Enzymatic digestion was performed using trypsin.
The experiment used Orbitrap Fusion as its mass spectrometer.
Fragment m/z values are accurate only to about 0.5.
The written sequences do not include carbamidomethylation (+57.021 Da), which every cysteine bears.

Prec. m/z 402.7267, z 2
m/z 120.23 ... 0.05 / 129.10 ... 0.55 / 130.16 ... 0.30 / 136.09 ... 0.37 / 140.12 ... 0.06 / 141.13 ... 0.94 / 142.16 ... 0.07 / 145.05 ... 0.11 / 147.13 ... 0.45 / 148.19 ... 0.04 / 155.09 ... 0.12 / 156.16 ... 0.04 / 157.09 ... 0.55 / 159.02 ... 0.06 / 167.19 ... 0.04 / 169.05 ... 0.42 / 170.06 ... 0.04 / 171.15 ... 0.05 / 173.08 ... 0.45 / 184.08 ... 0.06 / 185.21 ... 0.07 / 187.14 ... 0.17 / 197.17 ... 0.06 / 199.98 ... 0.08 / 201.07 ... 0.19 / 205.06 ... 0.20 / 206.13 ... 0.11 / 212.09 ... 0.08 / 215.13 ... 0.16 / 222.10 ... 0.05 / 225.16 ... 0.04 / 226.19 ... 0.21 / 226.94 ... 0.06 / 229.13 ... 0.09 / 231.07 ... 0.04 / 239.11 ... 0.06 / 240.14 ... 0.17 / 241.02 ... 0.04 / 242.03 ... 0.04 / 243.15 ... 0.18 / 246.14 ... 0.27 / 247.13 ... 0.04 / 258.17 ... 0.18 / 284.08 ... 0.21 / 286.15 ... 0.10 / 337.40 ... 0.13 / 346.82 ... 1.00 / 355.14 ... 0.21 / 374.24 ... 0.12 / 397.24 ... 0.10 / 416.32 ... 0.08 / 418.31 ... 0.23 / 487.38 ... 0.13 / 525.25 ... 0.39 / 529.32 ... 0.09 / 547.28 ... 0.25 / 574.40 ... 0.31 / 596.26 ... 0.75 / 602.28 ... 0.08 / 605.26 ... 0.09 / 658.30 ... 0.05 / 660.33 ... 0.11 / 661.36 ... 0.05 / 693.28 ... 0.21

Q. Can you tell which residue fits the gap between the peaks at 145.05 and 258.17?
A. Here the gap is 113.12, a match for leucine or isoleucine (L/I) with its residue mass of 113.08.

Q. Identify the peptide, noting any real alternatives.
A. GSLEATVK
Chance of being right: 99%

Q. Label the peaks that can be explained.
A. y1-H2O at 129.10; b2 at 145.05; y1 at 147.13; y2-NH3 at 229.13; b3-H2O at 240.14; y2 at 246.14; b3 at 258.17; y7²⁺ at 374.24; y4 at 418.31; y5-H2O at 529.32; y5 at 547.28; b7 at 658.30; y6 at 660.33; y6 iso1 at 661.36